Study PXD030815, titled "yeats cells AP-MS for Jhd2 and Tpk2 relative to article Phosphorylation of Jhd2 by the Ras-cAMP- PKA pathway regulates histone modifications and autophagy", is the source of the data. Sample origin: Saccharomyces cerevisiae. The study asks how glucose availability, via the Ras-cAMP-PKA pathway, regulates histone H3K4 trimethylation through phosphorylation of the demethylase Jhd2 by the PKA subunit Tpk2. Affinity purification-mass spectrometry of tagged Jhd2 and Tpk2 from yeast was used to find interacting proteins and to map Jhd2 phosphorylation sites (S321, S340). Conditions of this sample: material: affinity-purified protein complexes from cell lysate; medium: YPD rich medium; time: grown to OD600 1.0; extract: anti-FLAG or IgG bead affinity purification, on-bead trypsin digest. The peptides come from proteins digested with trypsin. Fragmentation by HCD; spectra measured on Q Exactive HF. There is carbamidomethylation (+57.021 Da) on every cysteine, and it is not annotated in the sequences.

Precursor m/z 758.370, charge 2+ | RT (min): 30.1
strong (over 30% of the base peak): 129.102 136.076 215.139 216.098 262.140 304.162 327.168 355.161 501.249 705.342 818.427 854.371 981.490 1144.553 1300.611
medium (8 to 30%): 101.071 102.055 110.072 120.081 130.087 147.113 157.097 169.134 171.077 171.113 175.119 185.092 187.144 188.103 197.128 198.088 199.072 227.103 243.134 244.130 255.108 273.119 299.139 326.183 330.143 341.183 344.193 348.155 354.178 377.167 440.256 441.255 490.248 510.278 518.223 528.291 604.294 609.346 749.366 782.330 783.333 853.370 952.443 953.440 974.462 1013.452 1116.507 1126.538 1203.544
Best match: QSGVYYLTNIDDK [near certain]
Elemental formula: C67H102N16O24 | Backbone bonds with an ion: 11 of 12 | From protein: Hydroxymethylglutaryl-CoA synthase (ERG13, P54839) | Organism: Saccharomyces cerevisiae | Order not fixed by the main ion series: Q1-S2
Peak identities:
101.071 a_1
129.102 y_1-H2O
130.087 y_1-NH3
136.076 imm(Y)
147.113 y_1
157.097 internal GV
187.144 internal LT-CO
188.103 a_2
197.128 internal LT-H2O
198.088 b_2-H2O
199.072 b_2-NH3
215.139 internal LT
216.098 b_2
244.130 y_2-H2O
255.108 b_3-H2O
262.140 y_2
273.119 b_3
354.178 b_4-H2O
355.161 b_4-NH3
377.167 y_3
490.248 y_4
518.223 b_5-NH3
604.294 y_5
705.342 y_6
749.366 parent-H2O++
818.427 y_7
981.490 y_8
1126.538 y_9-H2O
1144.553 y_9